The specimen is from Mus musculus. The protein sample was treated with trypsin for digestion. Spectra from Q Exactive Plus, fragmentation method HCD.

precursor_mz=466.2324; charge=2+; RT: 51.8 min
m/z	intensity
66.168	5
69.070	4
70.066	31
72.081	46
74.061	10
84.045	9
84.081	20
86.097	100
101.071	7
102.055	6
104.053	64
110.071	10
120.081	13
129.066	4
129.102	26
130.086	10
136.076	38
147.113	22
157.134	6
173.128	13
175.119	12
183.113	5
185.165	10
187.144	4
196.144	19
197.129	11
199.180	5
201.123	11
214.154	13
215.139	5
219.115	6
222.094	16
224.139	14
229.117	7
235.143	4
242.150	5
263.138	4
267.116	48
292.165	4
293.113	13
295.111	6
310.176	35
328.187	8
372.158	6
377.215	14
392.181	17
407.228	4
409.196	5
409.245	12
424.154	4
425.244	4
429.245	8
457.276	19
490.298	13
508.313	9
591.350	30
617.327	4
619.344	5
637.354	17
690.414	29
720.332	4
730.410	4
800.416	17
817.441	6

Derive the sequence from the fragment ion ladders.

The precursor sits at m/z 466.2324 with charge 2+, so the neutral mass is 930.450 Da.

With water plus a proton (19.018) as the starting point, the y ladder from the C-terminus reads:
y1 147.113: +128.095 = K
y2 310.176: +163.063 = Y
y3 409.245: +99.069 = V
y4 508.313: +99.068 = V
y5 637.354: +129.041 = E
y6 800.416: +163.062 = Y
From the last y ion up to MH+: 131.04 = M

From the N-terminus, the b series, with one proton (1.007) as its origin:
b2 295.111: +294.104 = a gap, perhaps F + M(+15.99), or M + Y
b3 424.154: +129.043 = E

The matching sequence is MYEVVYK, which has a calculated mass of 930.452 Da.

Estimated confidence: 99%
Peak annotations: 72.081 is immonium V | 84.045 is immonium E-H2O | 84.081 is immonium K-NH3 | 102.055 is immonium E | 104.053 is immonium M | 129.102 is y1-H2O | 130.086 is y1-NH3 | 136.076 is immonium Y | 147.113 is y1 | 267.116 is a2 | 292.165 is y2-H2O | 295.111 is b2 | 310.176 is y2 | 328.187 is int EVV | 392.181 is int YEV | 409.245 is y3 | 424.154 is b3 | 508.313 is y4 | 619.344 is y5-H2O | 637.354 is y5 | 800.416 is y6